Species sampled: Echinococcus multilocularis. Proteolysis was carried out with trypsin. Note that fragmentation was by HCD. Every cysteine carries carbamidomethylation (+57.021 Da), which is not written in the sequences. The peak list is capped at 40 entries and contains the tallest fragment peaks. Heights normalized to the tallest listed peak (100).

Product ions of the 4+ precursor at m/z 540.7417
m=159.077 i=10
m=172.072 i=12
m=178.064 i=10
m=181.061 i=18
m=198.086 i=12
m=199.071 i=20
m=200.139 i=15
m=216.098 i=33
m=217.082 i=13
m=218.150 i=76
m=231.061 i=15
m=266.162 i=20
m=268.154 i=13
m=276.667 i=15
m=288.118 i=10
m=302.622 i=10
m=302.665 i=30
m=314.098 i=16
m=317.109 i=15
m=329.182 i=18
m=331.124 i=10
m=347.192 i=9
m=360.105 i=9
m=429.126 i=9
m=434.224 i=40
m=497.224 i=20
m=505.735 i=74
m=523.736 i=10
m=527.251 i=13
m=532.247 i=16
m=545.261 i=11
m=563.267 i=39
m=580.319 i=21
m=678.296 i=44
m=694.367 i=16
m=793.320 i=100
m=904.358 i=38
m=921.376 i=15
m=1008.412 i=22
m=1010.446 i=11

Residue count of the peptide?
21 amino acid residues.

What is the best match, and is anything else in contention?
HKSQVNGSGDAASQDDESEAK
Reliability: confident, 99%
Alternative assignments: none

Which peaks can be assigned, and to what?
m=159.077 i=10 int(AS)
m=172.072 i=12 int(NG)
m=178.064 i=10 n/a
m=181.061 i=18 n/a
m=198.086 i=12 int(SQ-H2O)
m=199.071 i=20 int(ES-H2O)
m=200.139 i=15 y2-H2O
m=216.098 i=33 int(SQ)
m=217.082 i=13 int(ES)
m=218.150 i=76 y2
m=231.061 i=15 int(DD)
m=266.162 i=20 b2
m=268.154 i=13 n/a
m=276.667 i=15 n/a
m=288.118 i=10 int(SEA)
m=302.622 i=10 n/a
m=302.665 i=30 n/a
m=314.098 i=16 n/a
m=317.109 i=15 int(GSGD)
m=329.182 i=18 y3-H2O
m=331.124 i=10 int(SQD)
m=347.192 i=9 y3
m=360.105 i=9 int(DDE)
m=429.126 i=9 n/a
m=434.224 i=40 y4
m=497.224 i=20 b10-NH3++
m=505.735 i=74 b10++
m=523.736 i=10 n/a
m=527.251 i=13 n/a
m=532.247 i=16 b11-H2O++
m=545.261 i=11 y5-H2O
m=563.267 i=39 y5
m=580.319 i=21 b5
m=678.296 i=44 y6
m=694.367 i=16 b6
m=793.320 i=100 y7
m=904.358 i=38 y8-NH3
m=921.376 i=15 y8
m=1008.412 i=22 y9
m=1010.446 i=11 n/a